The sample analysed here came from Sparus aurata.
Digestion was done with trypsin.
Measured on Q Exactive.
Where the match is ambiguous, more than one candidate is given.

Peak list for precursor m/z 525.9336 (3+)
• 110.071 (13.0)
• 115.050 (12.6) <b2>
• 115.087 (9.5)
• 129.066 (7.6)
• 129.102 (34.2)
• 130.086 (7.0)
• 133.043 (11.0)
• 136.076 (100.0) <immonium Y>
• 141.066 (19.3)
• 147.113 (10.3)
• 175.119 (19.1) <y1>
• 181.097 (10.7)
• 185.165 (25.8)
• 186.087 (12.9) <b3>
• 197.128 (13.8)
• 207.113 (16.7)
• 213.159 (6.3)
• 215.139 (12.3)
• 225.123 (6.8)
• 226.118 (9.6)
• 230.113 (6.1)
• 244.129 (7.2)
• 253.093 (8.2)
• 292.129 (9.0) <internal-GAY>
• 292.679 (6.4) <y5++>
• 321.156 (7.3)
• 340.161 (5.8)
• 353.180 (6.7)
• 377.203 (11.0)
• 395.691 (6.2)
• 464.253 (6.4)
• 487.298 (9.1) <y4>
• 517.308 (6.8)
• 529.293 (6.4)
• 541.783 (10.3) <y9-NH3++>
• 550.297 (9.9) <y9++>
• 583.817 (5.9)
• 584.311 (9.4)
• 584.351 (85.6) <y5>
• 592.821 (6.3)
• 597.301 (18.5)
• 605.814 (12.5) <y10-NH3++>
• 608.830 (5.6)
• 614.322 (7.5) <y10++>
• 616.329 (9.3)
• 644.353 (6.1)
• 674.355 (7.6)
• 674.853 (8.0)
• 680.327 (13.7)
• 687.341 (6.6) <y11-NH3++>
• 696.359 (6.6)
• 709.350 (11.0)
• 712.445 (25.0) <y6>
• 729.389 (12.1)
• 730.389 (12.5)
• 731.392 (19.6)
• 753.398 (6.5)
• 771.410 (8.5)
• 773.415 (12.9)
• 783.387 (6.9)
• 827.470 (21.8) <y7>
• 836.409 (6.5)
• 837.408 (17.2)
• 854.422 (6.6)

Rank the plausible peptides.
GGAYQDR(cit)DKPAQIR
Estimated confidence: 90%

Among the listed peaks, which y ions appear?
y1, y4, y5, y6, y7, y9 and y10.

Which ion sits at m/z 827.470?
m/z 827.470 = y7; the last 7 residues (DKPAQIR), charge 1+.

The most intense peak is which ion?
For m/z 136.076, the assignment is immonium Y: the immonium ion of tyrosine.